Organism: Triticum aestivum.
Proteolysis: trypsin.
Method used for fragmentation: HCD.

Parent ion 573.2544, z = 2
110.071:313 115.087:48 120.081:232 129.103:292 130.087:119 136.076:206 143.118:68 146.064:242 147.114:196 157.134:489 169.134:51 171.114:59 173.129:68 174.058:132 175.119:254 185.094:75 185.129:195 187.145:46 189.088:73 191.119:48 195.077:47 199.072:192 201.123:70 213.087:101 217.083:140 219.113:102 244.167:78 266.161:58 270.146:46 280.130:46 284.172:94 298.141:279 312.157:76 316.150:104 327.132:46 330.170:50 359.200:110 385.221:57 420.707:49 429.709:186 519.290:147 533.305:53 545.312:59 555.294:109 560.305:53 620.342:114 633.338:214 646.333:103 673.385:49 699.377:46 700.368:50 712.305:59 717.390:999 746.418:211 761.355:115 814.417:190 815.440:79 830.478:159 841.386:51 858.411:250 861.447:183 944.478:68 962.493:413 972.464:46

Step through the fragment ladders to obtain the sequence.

The precursor at m/z 573.2544, charge 2+, has a neutral mass of 1144.494 Da.

y series, reading in from the C-terminus, initial value water plus a proton (19.018):
y1 147.114: +128.096 = K
y2 284.172: +137.058 = H
y3 385.221: +101.049 = T
y5 646.333: +261.112 = a gap that fits F + N (order open)
y6 761.355: +115.022 = D
y7 858.411: +97.056 = P
y8 972.464: +114.053 = N
Last y ion to whole peptide (MH+): 173.04 = M with the terminal +42.01

The steps fix [Acetyl]-MNPD[261.112 Da]THK, where a mass stands for residues that they leave open.

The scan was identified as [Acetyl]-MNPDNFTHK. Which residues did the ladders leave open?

The gap of 261.112 is NF, calculated 261.111.
Whole peptide: calculated 1144.497 Da, measured 1144.494.

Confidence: very strong, 99%
Peak identities: 110.071 [imm H]; 120.081 [imm F]; 129.103 [y1-H2O]; 130.087 [y1-NH3]; 146.064 [a1]; 147.114 [y1]; 174.058 [b1]; 266.161 [y2-H2O]; 284.172 [y2]; 327.132 [NPD internal]; 385.221 [y3]; 420.707 [y7-H2O++]; 429.709 [y7++]; 646.333 [y5]; 712.305 [PDNFTH internal]; 761.355 [y6]; 841.386 [y7-NH3]; 858.411 [y7]; 972.464 [y8]
Probably co-isolated: ESVLPSSVTAR, 2+, precursor 573.31. Ions: 175.119 [y1]; 217.083 [b2]; 316.150 [b3]; 533.305 [y5]; 717.390 [y7]; 830.478 [y8]